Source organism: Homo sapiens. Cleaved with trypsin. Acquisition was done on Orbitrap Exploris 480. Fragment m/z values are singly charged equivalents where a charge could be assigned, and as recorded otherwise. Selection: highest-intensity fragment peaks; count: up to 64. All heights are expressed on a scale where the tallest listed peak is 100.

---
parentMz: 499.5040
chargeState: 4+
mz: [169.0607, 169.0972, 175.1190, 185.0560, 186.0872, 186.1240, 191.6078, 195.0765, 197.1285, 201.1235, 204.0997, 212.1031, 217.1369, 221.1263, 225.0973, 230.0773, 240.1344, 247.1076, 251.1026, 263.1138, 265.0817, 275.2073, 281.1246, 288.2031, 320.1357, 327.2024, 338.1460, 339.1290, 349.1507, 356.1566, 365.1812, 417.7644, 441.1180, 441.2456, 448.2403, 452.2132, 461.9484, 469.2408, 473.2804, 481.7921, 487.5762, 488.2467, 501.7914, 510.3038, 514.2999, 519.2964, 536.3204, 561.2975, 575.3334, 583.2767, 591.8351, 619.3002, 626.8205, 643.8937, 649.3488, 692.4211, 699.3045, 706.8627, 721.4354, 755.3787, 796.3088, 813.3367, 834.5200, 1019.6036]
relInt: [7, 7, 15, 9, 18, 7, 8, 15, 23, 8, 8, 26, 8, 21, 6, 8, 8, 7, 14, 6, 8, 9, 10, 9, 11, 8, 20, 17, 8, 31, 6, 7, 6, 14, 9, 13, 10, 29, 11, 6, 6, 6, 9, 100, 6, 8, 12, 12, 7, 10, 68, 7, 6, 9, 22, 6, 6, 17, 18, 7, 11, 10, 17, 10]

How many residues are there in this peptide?
It contains 17 residues.

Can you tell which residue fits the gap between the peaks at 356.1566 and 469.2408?
Subtraction gives 113.0842, which matches the residue mass of leucine or isoleucine (L/I) (113.0841).

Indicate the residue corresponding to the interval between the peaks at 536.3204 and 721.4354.
With a residue mass of 185.1164, lysine (K) with carbamidomethylation matches the gap of 185.1150.

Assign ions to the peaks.
* 186.0872 = int GQ
* 195.0765 = b2-NH3
* 212.1031 = b2
* 230.0773 = int ND
* 275.2073 = y2
* 281.1246 = b3-H2O
* 338.1460 = b4-H2O
* 339.1290 = b4-NH3
* 349.1507 = int YGQ
* 356.1566 = b4
* 417.7644 = y6 2+
* 441.2456 = a5
* 452.2132 = b5-NH3
* 469.2408 = b5
* 473.2804 = y7-NH3 2+
* 481.7921 = y7 2+
* 501.7914 = y8-NH3 2+
* 510.3038 = y8 2+
* 519.2964 = y4-NH3
* 536.3204 = y4
* 575.3334 = int K[+57.0215]NFK
* 591.8351 = y9 2+
* 649.3488 = y10 2+
* 706.8627 = y11 2+
* 721.4354 = y5
* 796.3088 = b8-NH3
* 813.3367 = b8
* 834.5200 = y6
* 1019.6036 = y8

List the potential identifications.
NPSGINDDYGQLK[+57.0215]NFKK
How sure: 0.90
Close rivals: none close

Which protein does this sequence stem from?
Nibrin (NBN, O60934), residues 671 to 687.

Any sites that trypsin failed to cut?
1 (after K16).